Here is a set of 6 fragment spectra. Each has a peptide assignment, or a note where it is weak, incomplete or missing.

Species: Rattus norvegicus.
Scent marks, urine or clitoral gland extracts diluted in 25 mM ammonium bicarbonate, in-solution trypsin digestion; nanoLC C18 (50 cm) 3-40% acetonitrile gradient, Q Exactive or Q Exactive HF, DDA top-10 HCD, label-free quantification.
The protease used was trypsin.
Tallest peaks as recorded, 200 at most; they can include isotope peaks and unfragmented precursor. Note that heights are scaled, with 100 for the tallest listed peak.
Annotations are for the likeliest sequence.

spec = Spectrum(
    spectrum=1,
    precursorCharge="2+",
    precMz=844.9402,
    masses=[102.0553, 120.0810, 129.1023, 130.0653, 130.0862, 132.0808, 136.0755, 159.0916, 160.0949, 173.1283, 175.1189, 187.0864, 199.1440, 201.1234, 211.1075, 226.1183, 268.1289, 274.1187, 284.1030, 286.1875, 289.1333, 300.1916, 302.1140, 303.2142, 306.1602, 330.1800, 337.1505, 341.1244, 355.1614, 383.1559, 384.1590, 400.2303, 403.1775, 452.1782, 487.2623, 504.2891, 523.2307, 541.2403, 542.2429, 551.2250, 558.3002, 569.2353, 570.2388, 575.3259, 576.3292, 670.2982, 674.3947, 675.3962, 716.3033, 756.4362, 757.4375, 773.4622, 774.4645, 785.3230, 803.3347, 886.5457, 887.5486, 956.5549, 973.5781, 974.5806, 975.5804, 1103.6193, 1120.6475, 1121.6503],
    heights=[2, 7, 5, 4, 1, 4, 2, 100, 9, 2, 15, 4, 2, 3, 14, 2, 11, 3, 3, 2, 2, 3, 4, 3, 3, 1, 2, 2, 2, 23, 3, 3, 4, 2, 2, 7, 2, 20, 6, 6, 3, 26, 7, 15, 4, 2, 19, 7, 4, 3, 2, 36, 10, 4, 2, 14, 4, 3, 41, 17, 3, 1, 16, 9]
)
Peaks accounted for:
175.1189 y1 +R
303.2142 y2 +K
504.2891 y4 +SN
575.3259 y5 +A
674.3947 y6 +V
773.4622 y7 +V
886.5457 y8 +I
973.5781 y9 +S
1120.6475 y10 +F
211.1075 b2 +LN(-17.03)
268.1289 b3 +G
383.1559 b4 +D
569.2353 b5 +W
716.3033 b6 +F
803.3347 b7 +S
286.1875 y2-NH3
400.2303 y3-NH3
487.2623 y4-NH3
558.3002 y5-NH3
756.4362 y7-NH3
956.5549 y9-NH3
1103.6193 y10-NH3
551.2250 b5-H2O
785.3230 b7-H2O
355.1614 a4
541.2403 a5
173.1283 internal SI-CO
199.1440 internal VV
201.1234 internal SI
274.1187 internal DW-CO
300.1916 internal SIV
302.1140 internal DW
330.1800 internal SNK
120.0810 F immonium
159.0916 W immonium
160.0949 W immonium isotope
384.1590 b4 isotope
542.2429 a5 isotope
570.2388 b5 isotope
576.3292 y5 isotope
675.3962 y6 isotope
757.4375 y7-NH3 isotope
774.4645 y7 isotope
887.5486 y8 isotope
974.5806 y9 isotope
975.5804 y9 2nd isotope
1121.6503 y10 isotope
Best hit: LN(-17.03)GDWFSIVVASNKR (confidence 75%)

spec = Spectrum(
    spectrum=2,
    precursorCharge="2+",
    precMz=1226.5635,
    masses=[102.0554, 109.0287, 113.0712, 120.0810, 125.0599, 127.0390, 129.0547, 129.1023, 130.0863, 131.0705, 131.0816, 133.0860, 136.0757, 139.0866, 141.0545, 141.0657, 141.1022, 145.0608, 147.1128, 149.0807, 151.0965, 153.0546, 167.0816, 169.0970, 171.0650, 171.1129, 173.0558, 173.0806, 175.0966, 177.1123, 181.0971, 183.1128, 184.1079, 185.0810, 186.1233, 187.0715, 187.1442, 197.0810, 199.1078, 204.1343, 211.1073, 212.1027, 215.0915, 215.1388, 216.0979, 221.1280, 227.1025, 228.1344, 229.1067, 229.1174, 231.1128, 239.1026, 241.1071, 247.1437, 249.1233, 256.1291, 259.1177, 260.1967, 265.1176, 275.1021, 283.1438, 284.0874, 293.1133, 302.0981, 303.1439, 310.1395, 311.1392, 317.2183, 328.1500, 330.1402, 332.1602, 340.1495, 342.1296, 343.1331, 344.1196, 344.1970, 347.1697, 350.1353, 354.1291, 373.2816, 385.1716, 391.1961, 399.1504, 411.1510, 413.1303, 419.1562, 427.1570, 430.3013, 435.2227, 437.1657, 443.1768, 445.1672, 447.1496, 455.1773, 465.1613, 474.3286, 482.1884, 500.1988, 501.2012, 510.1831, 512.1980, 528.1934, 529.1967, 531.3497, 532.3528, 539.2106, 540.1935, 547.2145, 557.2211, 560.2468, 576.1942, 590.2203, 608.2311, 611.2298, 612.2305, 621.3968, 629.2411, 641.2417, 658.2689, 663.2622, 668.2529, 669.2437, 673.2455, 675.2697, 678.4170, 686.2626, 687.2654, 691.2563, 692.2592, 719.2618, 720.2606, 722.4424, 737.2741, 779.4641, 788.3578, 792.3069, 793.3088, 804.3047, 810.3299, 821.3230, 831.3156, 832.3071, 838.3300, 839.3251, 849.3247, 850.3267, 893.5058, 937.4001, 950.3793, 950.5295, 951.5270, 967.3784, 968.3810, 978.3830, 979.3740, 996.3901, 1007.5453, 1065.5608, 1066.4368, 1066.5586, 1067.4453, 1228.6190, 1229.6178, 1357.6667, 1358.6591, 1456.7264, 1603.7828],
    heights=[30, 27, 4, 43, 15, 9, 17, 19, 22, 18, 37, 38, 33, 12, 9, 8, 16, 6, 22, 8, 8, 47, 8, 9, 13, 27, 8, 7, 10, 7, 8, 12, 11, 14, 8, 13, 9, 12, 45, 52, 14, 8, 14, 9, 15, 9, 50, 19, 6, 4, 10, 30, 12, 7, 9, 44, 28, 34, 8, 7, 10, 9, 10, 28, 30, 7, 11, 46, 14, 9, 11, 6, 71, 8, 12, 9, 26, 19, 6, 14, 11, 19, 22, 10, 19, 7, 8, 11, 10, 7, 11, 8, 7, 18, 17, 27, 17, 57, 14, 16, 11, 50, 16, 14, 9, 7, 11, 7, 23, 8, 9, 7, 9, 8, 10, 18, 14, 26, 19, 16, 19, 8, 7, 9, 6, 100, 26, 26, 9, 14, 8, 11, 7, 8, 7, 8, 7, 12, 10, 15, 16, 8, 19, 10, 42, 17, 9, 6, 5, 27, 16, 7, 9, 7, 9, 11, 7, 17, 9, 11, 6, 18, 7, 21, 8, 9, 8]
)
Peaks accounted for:
147.1128 y1 +K
260.1967 y2 +L
373.2816 y3 +I
474.3286 y4 +T
621.3968 y5 +F
722.4424 y6 +T
893.5058 y8 +GN
950.5295 y9 +G
1065.5608 y10 +D
1228.6190 y11 +Y
1357.6667 y12 +E
1456.7264 y13 +V
256.1291 b2 +(+57.02)-TP
385.1716 b3 +E
500.1988 b4 +D
557.2211 b5 +G
686.2626 b6 +E
849.3247 b7 +Y
996.3901 b8 +F
129.1023 y1-H2O
130.0863 y1-NH3
482.1884 b4-H2O
539.2106 b5-H2O
668.2529 b6-H2O
831.3156 b7-H2O
978.3830 b8-H2O
131.0816 a1
228.1344 a2
658.2689 a6
284.0874 internal EDG-H2O
302.0981 internal EDG
330.1402 internal GGNT
342.1296 internal PED
344.1196 internal DGGN
350.1353 internal GEY
399.1504 internal PEDG
465.1613 internal DGEY
528.1934 internal PEDGE
691.2563 internal PEDGEY
102.0554 E immonium
120.0810 F immonium
136.0757 Y immonium
343.1331 internal PED isotope
501.2012 b4 isotope
529.1967 internal PEDGE isotope
687.2654 b6 isotope
692.2592 internal PEDGEY isotope
850.3267 b7 isotope
951.5270 y9 isotope
1066.5586 y10 isotope
1229.6178 y11 isotope
1358.6591 y12 isotope
Best hit: (+57.02)-TPEDGEYFVEYDGGNTFTILK (confidence 60%); alternatively TPED(+57.02)GEYFVEYDGGNTFTILK (confidence 5%); alternatively TPE(+57.02)DGEYFVEYDGGNTFTILK (confidence 5%)
Localization is not certain.

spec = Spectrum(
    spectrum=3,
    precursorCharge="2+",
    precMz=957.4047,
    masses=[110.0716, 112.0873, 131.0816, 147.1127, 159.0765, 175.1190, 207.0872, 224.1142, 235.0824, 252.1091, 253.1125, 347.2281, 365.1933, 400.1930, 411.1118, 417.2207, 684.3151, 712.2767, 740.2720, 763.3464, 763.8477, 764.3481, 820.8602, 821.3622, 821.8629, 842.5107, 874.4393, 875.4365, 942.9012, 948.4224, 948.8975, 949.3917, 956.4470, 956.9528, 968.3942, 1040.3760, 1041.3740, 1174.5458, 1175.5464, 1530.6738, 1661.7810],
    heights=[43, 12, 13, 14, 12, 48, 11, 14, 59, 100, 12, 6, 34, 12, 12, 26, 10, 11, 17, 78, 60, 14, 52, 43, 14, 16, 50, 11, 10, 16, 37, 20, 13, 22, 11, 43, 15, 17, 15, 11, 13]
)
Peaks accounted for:
175.1190 y1 +R
417.2207 y3 +NQ
874.4393 y7
1174.5458 y10 +GQD
159.0765 b2 +SA
411.1118 b4 +D(+21.98)D
740.2720 b7 +SLE
1040.3760 b10 +GQD
400.1930 y3-NH3
131.0816 a2
712.2767 a7
948.8975 precursor-NH3++
112.0873 R-NH3 immonium
875.4365 y7 isotope
949.3917 precursor-NH3++ isotope
1041.3740 b10 isotope
1175.5464 y10 isotope
Best hit: SADDSLEGQDLQSENQR with a sodium ion in place of a proton (+21.982 Da); the site is not settled (confidence 40%)

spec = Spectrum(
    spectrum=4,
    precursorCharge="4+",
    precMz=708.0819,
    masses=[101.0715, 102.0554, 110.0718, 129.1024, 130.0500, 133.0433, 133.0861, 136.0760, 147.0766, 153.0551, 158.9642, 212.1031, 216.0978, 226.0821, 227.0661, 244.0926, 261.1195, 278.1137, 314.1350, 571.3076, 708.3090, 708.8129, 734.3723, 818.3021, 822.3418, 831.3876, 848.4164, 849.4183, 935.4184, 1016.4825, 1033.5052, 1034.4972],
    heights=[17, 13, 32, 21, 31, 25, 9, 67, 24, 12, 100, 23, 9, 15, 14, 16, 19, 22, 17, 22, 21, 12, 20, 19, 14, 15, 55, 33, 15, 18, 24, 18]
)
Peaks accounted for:
147.0766 y1 +Q
261.1195 y2 +N
571.3076 b5
734.3723 b6 +Y
848.4164 b7 +N
130.0500 y1-NH3
244.0926 y2-NH3
818.3021 y7-NH3
831.3876 b7-NH3
216.0978 internal NT
278.1137 internal YN
314.1350 internal PTD
101.0715 Q immonium
102.0554 E immonium
110.0718 H immonium
133.0433 C(cam) immonium
136.0760 Y immonium
849.4183 b7 isotope
Best hit: KLAEEYNIPN(+0.98)ENTQHLVPTDTC(+57.02)NQ (confidence 25%); alternatively KLAEEYNIPNEN(+0.98)TQHLVPTDTC(+57.02)NQ (confidence 25%); alternatively KLAEEYNIPNENTQ(+0.98)HLVPTDTC(+57.02)NQ (confidence 5%)

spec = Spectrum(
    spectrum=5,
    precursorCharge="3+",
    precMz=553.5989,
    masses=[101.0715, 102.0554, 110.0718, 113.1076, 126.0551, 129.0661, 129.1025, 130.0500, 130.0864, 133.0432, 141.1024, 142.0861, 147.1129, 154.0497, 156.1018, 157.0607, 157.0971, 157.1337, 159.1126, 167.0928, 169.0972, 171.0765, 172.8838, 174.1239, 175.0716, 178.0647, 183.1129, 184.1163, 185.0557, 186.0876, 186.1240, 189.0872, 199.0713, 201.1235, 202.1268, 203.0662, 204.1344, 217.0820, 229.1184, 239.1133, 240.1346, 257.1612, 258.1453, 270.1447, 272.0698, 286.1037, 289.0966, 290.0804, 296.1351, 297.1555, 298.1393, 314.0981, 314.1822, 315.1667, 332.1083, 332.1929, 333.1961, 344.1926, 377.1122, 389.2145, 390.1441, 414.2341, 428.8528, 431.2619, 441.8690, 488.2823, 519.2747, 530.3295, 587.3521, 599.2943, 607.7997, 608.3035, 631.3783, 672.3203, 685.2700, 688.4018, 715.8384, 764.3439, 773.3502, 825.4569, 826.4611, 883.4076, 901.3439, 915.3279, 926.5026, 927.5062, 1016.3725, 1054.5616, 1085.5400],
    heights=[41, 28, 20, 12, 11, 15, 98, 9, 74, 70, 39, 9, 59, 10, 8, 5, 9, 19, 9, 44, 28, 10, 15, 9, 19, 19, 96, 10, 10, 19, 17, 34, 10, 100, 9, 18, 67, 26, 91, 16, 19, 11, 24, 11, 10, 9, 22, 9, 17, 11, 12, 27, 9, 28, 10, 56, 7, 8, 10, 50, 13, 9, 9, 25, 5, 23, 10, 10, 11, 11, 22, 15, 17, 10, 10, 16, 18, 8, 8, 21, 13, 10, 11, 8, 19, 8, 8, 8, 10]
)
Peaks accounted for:
147.1129 y1 +K
332.1929 y3 +GQ
431.2619 y4 +V
530.3295 y5 +V
631.3783 y6 +T
825.4569 y7 +H(+57.02)
926.5026 y8 +T
1054.5616 y9 +Q
607.7997 y10++ +C(+57.02)
672.3203 y11++ +E
715.8384 y12++ +S
773.3502 y13++ +D
229.1184 b2 +LD
129.1025 y1-H2O
130.0864 y1-NH3
257.1612 y2-H2O
258.1453 y2-NH3
314.1822 y3-H2O
315.1667 y3-NH3
414.2341 y4-NH3
519.2747 y9-NH3++
599.2943 y10-NH3++
764.3439 y13-H2O++
298.1393 b3-H2O
201.1235 a2
314.0981 internal DSE-H2O
332.1083 internal DSE
377.1122 internal SEC(+57.02)
390.1441 internal C(+57.02)QT
101.0715 Q immonium
102.0554 E immonium
110.0718 H immonium
133.0432 C(cam) immonium
202.1268 a2 isotope
333.1961 y3 isotope
608.3035 y10++ isotope
826.4611 y7 isotope
927.5062 y8 isotope
Best hit: LDSEC(+57.02)QTH(+57.02)TVVGQK (confidence 70%)

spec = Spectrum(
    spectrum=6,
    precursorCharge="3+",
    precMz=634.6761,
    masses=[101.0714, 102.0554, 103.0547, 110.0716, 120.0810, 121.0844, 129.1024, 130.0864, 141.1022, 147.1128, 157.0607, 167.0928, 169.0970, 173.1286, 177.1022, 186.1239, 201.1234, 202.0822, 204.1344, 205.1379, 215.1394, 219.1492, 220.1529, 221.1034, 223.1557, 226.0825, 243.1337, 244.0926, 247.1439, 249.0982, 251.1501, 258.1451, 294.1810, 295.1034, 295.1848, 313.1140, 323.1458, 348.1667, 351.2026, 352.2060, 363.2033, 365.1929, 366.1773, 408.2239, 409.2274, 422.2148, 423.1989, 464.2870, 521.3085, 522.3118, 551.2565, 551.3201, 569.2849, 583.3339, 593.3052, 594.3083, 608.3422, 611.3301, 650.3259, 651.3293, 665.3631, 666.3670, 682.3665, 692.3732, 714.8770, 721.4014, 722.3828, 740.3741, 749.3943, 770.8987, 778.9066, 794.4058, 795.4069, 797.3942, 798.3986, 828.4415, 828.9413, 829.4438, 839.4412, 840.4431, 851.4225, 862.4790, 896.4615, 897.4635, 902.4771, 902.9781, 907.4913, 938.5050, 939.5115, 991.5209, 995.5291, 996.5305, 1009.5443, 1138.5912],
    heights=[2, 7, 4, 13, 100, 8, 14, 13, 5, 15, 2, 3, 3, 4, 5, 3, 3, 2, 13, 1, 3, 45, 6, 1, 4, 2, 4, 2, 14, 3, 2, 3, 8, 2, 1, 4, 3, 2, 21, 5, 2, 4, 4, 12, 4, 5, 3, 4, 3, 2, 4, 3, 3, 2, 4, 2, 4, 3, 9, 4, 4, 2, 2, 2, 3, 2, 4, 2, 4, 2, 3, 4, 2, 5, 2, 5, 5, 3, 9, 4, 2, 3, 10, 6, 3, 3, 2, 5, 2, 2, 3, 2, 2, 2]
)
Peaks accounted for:
147.1128 y1 +K
294.1810 y2 +F
351.2026 y3 +G
464.2870 y4 +L
551.3201 y5 +S
665.3631 y6 +N
794.4058 y7 +E
907.4913 y8 +L
714.8770 y12++
778.9066 y13++ +Q
828.4415 y14++ +V
247.1439 b2 +VF
611.3301 b5 +VQH
896.4615 b7 +ID(+57.02)
995.5291 b8 +V
129.1024 y1-H2O
130.0864 y1-NH3
219.1492 a2
583.3339 a5
173.1286 internal SL-CO
201.1234 internal SL
202.0822 internal NS
215.1394 internal LE-CO
223.1557 internal HI-CO
226.0825 internal EN-H2O
243.1337 internal LE
244.0926 internal EN
251.1501 internal HI
258.1451 internal SLG
365.1929 internal VQH
423.1989 internal HID(+57.02)
551.2565 internal QHID(+57.02)
101.0714 Q immonium
102.0554 E immonium
110.0716 H immonium
120.0810 F immonium
121.0844 F immonium isotope
220.1529 a2 isotope
295.1848 y2 isotope
352.2060 y3 isotope
666.3670 y6 isotope
795.4069 y7 isotope
828.9413 y14++ isotope
829.4438 y14++ 2nd isotope
897.4635 b7 isotope
996.5305 b8 isotope
Best hit: VFVQHID(+57.02)VLENSLGFK (confidence 55%); alternatively VFVQH(+57.02)IDVLENSLGFK (confidence 15%)
Localization is not certain.